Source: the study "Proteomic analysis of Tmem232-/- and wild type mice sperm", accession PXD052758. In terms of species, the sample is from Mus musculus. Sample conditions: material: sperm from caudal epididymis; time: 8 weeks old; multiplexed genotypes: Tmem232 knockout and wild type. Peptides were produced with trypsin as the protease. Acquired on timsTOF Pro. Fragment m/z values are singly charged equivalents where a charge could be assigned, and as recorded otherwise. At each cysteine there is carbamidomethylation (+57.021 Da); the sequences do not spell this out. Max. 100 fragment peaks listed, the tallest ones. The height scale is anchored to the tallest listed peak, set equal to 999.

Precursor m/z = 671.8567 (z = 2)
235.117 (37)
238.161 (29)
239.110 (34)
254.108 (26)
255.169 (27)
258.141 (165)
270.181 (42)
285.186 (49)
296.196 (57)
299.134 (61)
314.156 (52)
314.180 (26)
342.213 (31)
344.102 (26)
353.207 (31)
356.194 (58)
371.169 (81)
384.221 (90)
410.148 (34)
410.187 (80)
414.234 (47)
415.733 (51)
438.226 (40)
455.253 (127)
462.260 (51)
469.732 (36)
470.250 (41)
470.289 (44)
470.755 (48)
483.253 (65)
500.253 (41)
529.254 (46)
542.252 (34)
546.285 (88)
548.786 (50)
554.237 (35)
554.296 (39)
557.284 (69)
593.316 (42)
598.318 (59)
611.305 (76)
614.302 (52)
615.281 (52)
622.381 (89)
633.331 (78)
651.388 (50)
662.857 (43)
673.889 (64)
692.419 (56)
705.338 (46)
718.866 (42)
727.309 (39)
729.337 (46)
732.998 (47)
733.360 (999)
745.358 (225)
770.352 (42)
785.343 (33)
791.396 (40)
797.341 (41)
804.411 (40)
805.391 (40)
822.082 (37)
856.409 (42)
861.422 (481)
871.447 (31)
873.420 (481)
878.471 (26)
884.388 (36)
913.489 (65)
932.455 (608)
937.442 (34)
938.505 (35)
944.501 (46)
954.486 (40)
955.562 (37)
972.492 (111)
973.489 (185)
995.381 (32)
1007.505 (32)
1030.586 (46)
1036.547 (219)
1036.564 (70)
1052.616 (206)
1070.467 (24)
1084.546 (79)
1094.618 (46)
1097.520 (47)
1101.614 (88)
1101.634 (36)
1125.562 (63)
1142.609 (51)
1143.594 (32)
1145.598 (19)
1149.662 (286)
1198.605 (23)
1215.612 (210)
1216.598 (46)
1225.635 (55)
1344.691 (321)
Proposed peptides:
#1 SLGLVQTSCLHK [98%]
Modifications: only the fixed ones; Theoretical neutral mass: 1341.7075 Da; Precursor mass error: -6.4 ppm; Intensity explained: 15%; Backbone bonds with an ion: 6 of 11; Stretches of unproven order: S1-L2, T7-S8, C9-K12
Annotated peaks: 258.141: b3, 470.289: b5, 557.284: y4, 662.857: p-H2O^2, 745.358: y6, 856.409: y7-NH3, 873.420: y7, 954.486: y8-H2O, 972.492: y8, 1125.562: y10-NH3, 1142.609: y10